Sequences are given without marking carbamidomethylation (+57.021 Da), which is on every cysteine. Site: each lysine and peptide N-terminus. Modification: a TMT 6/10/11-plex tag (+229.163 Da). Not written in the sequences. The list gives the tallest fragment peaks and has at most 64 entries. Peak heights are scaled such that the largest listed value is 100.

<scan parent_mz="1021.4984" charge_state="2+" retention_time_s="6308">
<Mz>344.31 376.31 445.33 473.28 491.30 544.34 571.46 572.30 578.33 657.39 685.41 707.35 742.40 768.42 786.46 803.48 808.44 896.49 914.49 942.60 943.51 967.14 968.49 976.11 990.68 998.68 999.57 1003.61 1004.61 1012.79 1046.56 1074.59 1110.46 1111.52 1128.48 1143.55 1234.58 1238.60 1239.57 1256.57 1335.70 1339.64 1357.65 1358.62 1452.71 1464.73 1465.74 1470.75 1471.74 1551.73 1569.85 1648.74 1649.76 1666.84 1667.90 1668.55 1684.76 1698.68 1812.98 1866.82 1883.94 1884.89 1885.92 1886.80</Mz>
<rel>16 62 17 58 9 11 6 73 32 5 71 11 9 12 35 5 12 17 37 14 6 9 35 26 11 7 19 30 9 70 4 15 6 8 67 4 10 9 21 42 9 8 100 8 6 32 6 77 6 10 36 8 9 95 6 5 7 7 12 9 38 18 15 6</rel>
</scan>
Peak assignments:
376.31: y1 +K
491.30: y2 +D
578.33: y3 +S
707.35: y4 +E
808.44: y5 +T
968.49: y6 +C
1128.48: y7 +C
1256.57: y8 +Q
1357.65: y9 +T
1470.75: y10 +L
1569.85: y11 +V
1698.68: y12 +E
344.31: b1 +N
473.28: b2 +E
572.30: b3 +V
685.41: b4 +L
786.46: b5 +T
914.49: b6 +Q
1074.59: b7 +C
1234.58: b8 +C
1335.70: b9 +T
1464.73: b10 +E
1551.73: b11 +S
1666.84: b12 +D
1110.46: y7-H2O
1111.52: y7-NH3
1238.60: y8-H2O
1239.57: y8-NH3
1339.64: y9-H2O
1452.71: y10-H2O
768.42: b5-H2O
896.49: b6-H2O
1648.74: b12-H2O
1649.76: b12-NH3
445.33: a2
544.34: a3
657.39: a4
1046.56: a7
1012.79: p-H2O++
1358.62: y9 13C
1465.74: b10 13C
1471.74: y10 13C
1667.90: b12 13C
Likeliest peptide: NEVLTQCCTESDK
Confidence: 99%
Other contenders: none
PTMs: only the fixed ones; Molecular formula: C77[13C]8H142N20[15N]2O31S2; Calculated monoisotopic mass: 2040.9862 Da; Precursor error: -1.9 ppm; Cleavages seen: 12 of 12; Taxon: Rattus norvegicus; Neutral mass: 2040.982 Da; Cleavage: one end was not made by the enzyme; Residues the ladder does not order: none

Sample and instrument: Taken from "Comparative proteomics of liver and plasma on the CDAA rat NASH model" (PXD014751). The sample originates from Rattus norvegicus. Protein cleavage by trypsin. Mass spectrometer Orbitrap Fusion Lumos, fragmentation CID. Low-resolution MS/MS; allow 0.5 m/z on fragment masses.